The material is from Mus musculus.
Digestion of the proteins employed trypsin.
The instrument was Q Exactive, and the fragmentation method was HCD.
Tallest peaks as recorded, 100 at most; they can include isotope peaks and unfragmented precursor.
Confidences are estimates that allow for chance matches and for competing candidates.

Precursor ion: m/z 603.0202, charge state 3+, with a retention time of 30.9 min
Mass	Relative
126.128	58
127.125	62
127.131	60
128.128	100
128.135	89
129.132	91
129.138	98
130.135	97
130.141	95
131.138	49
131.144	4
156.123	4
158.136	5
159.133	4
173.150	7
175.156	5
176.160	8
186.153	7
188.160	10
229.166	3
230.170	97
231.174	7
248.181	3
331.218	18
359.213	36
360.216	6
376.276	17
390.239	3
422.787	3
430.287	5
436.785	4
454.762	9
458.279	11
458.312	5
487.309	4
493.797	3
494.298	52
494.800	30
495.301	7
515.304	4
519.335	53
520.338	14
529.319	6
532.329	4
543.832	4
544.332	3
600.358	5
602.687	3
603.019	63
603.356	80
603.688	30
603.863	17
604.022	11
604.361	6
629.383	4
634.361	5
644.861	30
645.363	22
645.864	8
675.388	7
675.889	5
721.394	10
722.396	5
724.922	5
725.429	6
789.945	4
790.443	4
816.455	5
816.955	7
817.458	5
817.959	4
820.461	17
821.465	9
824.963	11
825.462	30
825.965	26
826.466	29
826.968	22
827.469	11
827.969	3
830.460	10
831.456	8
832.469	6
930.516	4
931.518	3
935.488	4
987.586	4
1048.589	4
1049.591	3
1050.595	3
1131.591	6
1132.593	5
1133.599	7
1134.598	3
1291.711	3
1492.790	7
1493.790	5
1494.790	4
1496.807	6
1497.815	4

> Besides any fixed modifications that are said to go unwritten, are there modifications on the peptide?
Yes. Modification(s): a TMT 6/10/11-plex tag on the N-terminus, a TMT 6/10/11-plex tag on K4, methylation on E9 and a TMT 6/10/11-plex tag on K10.

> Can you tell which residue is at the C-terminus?
K = lysine.

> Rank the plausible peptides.
[TMT6plex]-EVGK[TMT6plex]DVSDE[Methyl]K[TMT6plex] (confidence 0.90)

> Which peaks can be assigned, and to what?
y1 = 376.276; y2 = 519.335; y3 = 634.361; y4 = 721.394; y5 = 820.461; y6 = 935.488; y8++ = 675.388; y9++ = 724.922; b1 = 359.213; b2 = 458.279; b3 = 515.304; b4++ = 436.785; b5 = 987.586; b5++ = 494.298; b6++ = 543.832; b8++ = 644.861; a1 = 331.218; a2 = 430.287; a3 = 487.309; precursor+++ = 603.019; int(VGK[TMT6plex]D) = 629.383; tag ion = 230.170; tag reporter = 126.128; tag reporter = 127.125; tag reporter = 127.131; tag reporter = 128.128; tag reporter = 128.135; tag reporter = 129.132; tag reporter = 129.138; tag reporter = 130.135; tag reporter = 130.141; tag reporter = 131.138; tag reporter = 131.144; tag ion M+1 = 231.174; b1 M+1 = 360.216; b5++ M+1 = 494.800; b5++ M+2 = 495.301; y2 M+1 = 520.338; b6++ M+1 = 544.332; precursor+++ M+1 = 603.356; precursor+++ M+2 = 603.688; precursor+++ M+3 = 604.022; b8++ M+1 = 645.363; b8++ M+2 = 645.864; y8++ M+1 = 675.889; y4 M+1 = 722.396; y9++ M+1 = 725.429; y5 M+1 = 821.465

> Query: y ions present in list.
y1, y2, y3, y4, y5, y6, y8 and y9.

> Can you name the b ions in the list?
b1, b2, b3, b4, b5, b6 and b8.